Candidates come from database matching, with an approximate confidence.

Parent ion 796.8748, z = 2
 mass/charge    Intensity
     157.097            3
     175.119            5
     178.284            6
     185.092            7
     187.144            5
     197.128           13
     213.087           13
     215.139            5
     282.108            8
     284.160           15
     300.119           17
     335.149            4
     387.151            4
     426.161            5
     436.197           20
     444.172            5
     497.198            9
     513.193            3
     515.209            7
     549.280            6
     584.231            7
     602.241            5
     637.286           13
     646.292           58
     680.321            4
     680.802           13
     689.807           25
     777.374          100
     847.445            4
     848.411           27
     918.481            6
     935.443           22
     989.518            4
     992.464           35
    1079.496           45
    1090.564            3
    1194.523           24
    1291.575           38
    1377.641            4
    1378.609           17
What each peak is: y_1+ +R = 175.119, y_7+ = 847.445, y_8+ +A = 918.481, y_9+ +A = 989.518, y_10+ +T = 1090.564, y_13+ +DGD = 1377.641, y_13-H2O++ = 680.321
Putative IDs:
* SQDGDTAAC(+57.02)SLIQAR - probable
Mods: carbamidomethylation on C9; Formula: C62H105N21O26S; Calculated monoisotopic mass: 1591.7260 Da; Share of listed intensity explained: 5%; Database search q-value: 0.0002; Organism: Homo sapiens

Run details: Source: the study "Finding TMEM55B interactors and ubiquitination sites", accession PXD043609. Material from Homo sapiens was analysed. Conditions of this sample: strain: U2OS; material: cells; genotype: overexpression of TMEM55B-GFP; extract: GFP immunoprecipitation, gel bands. Digest: trypsin. Acquisition details: instrument Orbitrap Fusion Lumos, fragmentation HCD.